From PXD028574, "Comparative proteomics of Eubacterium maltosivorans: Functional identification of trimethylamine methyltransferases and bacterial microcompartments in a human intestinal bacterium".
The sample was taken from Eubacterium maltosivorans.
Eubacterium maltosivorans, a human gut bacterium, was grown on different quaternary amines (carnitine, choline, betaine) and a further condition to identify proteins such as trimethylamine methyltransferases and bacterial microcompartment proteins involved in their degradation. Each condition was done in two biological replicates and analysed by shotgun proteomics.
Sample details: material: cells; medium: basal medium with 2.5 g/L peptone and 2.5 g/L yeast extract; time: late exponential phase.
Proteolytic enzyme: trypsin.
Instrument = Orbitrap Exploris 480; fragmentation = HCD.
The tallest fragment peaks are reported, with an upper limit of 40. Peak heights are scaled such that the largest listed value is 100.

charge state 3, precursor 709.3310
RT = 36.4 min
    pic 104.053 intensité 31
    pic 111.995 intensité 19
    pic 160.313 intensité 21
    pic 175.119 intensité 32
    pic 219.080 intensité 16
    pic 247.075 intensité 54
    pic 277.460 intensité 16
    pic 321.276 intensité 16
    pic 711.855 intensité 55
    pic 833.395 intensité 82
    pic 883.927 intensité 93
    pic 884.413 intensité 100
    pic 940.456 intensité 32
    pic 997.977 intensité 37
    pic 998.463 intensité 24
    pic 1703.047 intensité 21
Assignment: MDITGADFYHAVDMIRDR
Certainty: 0.90
Mass error: -0.4 ppm | Matched intensity: 66% | Bond coverage: 6 of 17 | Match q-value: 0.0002 | Measured neutral mass: 2124.971 Da | Stretches of unproven order: G5-D7, F8-D17
Assignments: 104.053 -> M immonium, 175.119 -> y(1), 219.080 -> a(2), 247.075 -> b(2), 711.855 -> y(11) 2+, 833.395 -> y(14) 2+, 883.927 -> y(15) 2+, 940.456 -> y(16) 2+, 997.977 -> y(17) 2+